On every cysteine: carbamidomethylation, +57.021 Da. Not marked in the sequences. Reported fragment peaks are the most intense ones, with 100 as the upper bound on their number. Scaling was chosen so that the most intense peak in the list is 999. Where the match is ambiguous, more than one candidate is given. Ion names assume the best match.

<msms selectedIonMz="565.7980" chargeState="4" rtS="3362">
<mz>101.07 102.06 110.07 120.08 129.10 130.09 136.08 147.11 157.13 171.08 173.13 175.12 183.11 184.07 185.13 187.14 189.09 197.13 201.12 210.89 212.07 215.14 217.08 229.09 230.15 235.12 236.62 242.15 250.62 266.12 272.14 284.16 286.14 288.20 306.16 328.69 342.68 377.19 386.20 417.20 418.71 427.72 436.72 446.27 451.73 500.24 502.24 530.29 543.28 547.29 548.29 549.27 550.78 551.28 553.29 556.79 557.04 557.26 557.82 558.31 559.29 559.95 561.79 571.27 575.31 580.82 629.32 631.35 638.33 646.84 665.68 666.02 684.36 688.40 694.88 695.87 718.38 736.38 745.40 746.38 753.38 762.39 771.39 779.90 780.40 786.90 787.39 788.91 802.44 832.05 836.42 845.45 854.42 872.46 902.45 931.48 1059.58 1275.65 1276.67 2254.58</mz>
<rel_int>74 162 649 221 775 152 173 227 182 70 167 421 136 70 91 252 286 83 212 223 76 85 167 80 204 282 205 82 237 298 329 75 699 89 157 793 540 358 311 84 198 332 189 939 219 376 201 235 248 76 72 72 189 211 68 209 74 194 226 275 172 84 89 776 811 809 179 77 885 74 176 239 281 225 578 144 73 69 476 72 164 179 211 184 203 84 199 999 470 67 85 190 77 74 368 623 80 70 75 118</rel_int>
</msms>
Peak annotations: 101.07 -> a2, 102.06 -> imm E, 110.07 -> imm H, 157.13 -> AL-CO internal, 171.08 -> ST-H2O internal, 173.13 -> LS-CO internal, 175.12 -> y1, 183.11 -> LS-H2O internal, 185.13 -> AL internal, 187.14 -> TL-CO internal, 189.09 -> ST internal, 197.13 -> TL-H2O internal, 201.12 -> LS internal, 215.14 -> TL internal, 217.08 -> DT internal, 230.15 -> TK internal, 235.12 -> HP internal, 250.62 -> b5++, 266.12 -> b3, 286.14 -> b6++, 288.20 -> y2, 306.16 -> PHA internal, 342.68 -> b7++, 377.19 -> b8-H2O++, 386.20 -> b8++, 417.20 -> STLD internal, 427.72 -> b9-H2O++, 436.72 -> b9++, 446.27 -> y4, 500.24 -> b5, 530.29 -> y9++, 543.28 -> a6, 550.78 -> b11++, 551.28 -> b11++ 13C, 571.27 -> b6, 575.31 -> y5, 580.82 -> y10++, 629.32 -> y11-H2O++, 638.33 -> y11++, 665.68 -> y18+++, 666.02 -> y18+++ 13C, 684.36 -> b7, 688.40 -> y6, 694.88 -> y12++, 736.38 -> y13-H2O++, 745.40 -> y13++, 753.38 -> b8-H2O, 771.39 -> b8, 779.90 -> y14-H2O++, 780.40 -> y14-NH3++, 786.90 -> b15++, 788.91 -> y14++, 802.44 -> y7, 845.45 -> y15++, 854.42 -> b9-H2O, 872.46 -> y16-NH3++, 931.48 -> y8, 1059.58 -> y9, 1275.65 -> y11
Top hit: AGHPHALSTLDTKENLEGTLR
Estimated confidence: 99%
Formula: C96H158N30O33
Error: +0.9 ppm
Cleavages seen: 16 of 20
Source protein: LIM domain kinase 2 (LIMK2, P53671)
Location: 260-280

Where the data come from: The origin of the sample is Homo sapiens. Peptide fragmentation: HCD.